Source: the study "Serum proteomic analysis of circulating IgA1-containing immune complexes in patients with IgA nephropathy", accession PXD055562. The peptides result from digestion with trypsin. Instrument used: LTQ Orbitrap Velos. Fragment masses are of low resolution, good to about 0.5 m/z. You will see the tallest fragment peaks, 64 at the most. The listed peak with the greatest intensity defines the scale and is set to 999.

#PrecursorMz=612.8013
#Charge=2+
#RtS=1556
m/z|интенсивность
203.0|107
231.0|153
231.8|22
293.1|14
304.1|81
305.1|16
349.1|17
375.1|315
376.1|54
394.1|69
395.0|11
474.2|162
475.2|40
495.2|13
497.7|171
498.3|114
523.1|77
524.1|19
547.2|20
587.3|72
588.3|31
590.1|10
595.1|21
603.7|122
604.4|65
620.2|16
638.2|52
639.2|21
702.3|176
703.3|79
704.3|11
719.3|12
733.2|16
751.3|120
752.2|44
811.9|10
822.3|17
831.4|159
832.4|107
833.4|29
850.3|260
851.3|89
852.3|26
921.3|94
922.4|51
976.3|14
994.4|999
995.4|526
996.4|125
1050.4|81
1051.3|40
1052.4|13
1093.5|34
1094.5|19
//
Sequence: ETGSFTRAAER
ID confidence: moderate
Peaks accounted for: a2 at 203.0, b2 at 231.0, y2 at 304.1, y3 at 375.1, y3 iso1 at 376.1, y9^2 at 497.7, a6 at 595.1, prec-H2O^2 at 603.7, a7 at 751.3, b8 or y7 at 850.3, b9 at 921.3, b9 iso1 at 922.4, y9 at 994.4, y9 iso1 at 995.4, b10 at 1050.4, b10 iso1 at 1051.3